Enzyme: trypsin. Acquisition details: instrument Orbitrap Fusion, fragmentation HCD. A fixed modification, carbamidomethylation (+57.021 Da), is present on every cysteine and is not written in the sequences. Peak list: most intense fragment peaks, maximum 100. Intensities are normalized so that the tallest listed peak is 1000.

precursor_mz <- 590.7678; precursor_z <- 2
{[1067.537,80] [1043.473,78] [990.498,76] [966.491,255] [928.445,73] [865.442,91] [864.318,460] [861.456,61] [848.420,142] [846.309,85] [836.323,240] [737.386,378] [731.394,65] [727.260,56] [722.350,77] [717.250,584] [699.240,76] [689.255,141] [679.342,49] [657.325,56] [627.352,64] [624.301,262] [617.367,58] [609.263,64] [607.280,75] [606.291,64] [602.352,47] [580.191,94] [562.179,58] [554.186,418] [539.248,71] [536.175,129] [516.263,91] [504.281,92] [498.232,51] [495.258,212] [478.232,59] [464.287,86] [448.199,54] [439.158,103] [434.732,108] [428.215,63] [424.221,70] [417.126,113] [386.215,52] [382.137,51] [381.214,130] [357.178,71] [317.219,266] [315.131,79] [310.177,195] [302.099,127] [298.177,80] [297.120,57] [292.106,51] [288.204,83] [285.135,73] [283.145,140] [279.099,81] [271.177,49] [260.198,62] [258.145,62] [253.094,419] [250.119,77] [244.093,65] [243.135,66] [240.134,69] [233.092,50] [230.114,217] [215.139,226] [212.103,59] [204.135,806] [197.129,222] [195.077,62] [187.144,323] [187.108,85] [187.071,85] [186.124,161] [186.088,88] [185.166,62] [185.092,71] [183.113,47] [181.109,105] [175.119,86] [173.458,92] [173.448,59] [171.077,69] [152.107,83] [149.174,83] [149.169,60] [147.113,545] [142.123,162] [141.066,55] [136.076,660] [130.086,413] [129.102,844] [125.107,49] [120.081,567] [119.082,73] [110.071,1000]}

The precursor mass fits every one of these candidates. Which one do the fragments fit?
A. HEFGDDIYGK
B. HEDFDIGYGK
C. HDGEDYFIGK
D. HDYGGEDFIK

Answer: C (HDGEDYFIGK). The counts of b and y ions that match are 3 for A, 5 for B, 12 for C and 5 for D.

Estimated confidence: near certain
Assignments:
  110.07 Imm-H
  129.10 y1-H2O
  204.14 y2
  136.08 Imm-Y
  717.25 b6
  120.08 Imm-F
  147.11 y1
  864.32 b7
  253.09 b2
  554.19 b5
  130.09 y1-NH3
  317.22 y3
  836.32 a7
  186.12 y2-H2O
  689.26 a6
  536.18 b5-H2O
  302.10 internal DGE
  417.13 internal DGED
  439.16 b4
  464.29 y4
  187.07 internal GE
  846.31 b7-H2O
  187.11 y2-NH3
  279.10 internal DY
  1043.47 y9
  699.24 b6-H2O
  928.45 y8
  539.25 internal DYFI
  424.22 internal YFI
  627.35 y5
  292.11 b3-H2O
Likely interfering peptide: LTTQLENAYK, 2+, precursor 590.81. Ions: b2 215.14, y2 310.18, y3 381.21, y4 495.26, y5 624.30, y6 737.39, y7 865.44, y8 966.49, y9 1067.54